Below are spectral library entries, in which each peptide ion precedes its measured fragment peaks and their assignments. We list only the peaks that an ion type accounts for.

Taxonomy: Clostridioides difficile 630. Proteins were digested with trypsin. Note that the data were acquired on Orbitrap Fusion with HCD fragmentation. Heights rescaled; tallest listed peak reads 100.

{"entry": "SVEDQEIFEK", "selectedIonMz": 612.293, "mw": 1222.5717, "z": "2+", "MZ": [147.113, 159.113, 187.108, 201.123, 227.066, 229.118, 233.164, 244.093, 245.076, 249.122, 258.109, 258.145, 261.159, 276.156, 277.118, 316.152, 355.124, 371.193, 372.190, 373.135, 390.204, 423.224, 486.223, 502.177, 536.308, 647.339, 665.351, 775.400, 776.383, 793.410, 908.437, 1019.469, 1037.478], "I": [7, 100, 20, 2, 3, 1, 1, 5, 1, 2, 4, 6, 1, 7, 4, 2, 9, 2, 1, 11, 2, 27, 3, 12, 11, 2, 7, 2, 5, 6, 11, 6, 22], "assignment": ["y1", "a2", "b2", "int(VE-CO)", "int(ED-H2O)", "int(VE)", "int(IF-CO)", "int(DQ)", "int(ED)", "int(FE-CO)", "int(QE)", "y2-H2O", "int(IF)", "y2", "int(FE)", "b3", "int(EDQ-H2O)", "int(QEI)", "int(EIF-H2O)", "int(EDQ)", "int(EIF)", "y3", "int(DQEI)", "int(EDQE)", "y4", "y5-H2O", "y5", "y6-H2O", "y6-NH3", "y6", "y7", "y8-H2O", "y8"]}
Assignment confidence: 99%